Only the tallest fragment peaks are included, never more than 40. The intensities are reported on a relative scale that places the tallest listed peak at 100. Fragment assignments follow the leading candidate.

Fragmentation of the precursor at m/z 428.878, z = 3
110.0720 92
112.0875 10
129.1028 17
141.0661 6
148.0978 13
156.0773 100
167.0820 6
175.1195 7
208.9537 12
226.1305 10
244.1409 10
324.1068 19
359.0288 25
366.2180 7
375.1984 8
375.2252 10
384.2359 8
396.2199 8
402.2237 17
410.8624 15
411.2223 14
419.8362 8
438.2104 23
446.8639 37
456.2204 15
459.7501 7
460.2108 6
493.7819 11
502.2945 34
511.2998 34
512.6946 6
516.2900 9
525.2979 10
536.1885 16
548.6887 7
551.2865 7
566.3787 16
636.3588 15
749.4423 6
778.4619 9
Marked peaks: {"156.0773": "y(1)", "366.2180": "y(3)", "636.3588": "y(5)", "749.4423": "y(6)", "375.2252": "y(6)++", "324.1068": "b(2)", "536.1885": "b(4)", "460.2108": "b(7)++", "226.1305": "b(2)-H3PO4", "438.2104": "b(4)-H3PO4", "411.2223": "b(7)-H3PO4++", "459.7501": "b(8)-H3PO4++", "516.2900": "b(9)-H3PO4++", "396.2199": "parent-H3PO4+++", "384.2359": "int LNR", "110.0720": "immonium H", "112.0875": "immonium R-NH3"}
Peptide candidates:
#1 RS[+79.9663]PDLNRPIH - high, 99%
Molecular formula: C51H86N19O18P
Calculated monoisotopic mass: 1283.6136 Da
Bond coverage: 5 of 9
Source protein: Dystrophin (A0A913YBN7)
Order not fixed by the main ion series: R1-S2, P3-D4, N6-R7, P8-I9

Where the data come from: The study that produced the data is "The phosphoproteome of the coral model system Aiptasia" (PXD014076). Derived from Exaiptasia diaphana. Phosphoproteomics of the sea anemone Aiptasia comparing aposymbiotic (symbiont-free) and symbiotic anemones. Experimental condition: material: whole anemones; extract: TiO2 phosphopeptide enrichment after high pH fractionation. Enzyme: trypsin. Method used for fragmentation: HCD.